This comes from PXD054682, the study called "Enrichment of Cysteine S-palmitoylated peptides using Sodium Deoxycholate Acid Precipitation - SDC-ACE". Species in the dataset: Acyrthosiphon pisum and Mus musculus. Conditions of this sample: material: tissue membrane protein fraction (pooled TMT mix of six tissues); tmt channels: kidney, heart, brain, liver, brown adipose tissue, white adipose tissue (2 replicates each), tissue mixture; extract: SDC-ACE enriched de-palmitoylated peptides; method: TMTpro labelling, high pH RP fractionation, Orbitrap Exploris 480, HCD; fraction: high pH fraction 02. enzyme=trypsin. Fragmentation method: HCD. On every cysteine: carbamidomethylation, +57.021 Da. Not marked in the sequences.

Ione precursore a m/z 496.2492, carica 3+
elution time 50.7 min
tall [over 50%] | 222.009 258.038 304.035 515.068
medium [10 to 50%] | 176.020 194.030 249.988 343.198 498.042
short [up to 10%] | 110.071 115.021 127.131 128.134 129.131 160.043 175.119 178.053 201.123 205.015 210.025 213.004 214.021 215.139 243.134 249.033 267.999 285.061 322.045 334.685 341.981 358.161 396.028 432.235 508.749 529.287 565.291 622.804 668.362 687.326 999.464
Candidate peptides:
- LEDISEDPRWAR (near certain, 99%)
Formula: C64H99N19O22 | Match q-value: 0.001 | Species: Mus musculus | Measured neutral mass: 1485.726 Da | Order not fixed by the main ion series: L1-E2, S5-E6, P8-R9, W10-A11
What each peak is: y1 at 175.12 | a2 at 215.14 | b2 at 243.13 | y5-NH3++ at 334.69 | y5++ at 343.20 | b3 at 358.16 | y3 at 432.24 | y8++ at 508.75 | y9++ at 565.29 | y10++ at 622.80 | y5-NH3 at 668.36 | b6 at 687.33 | y8-NH3 at 999.46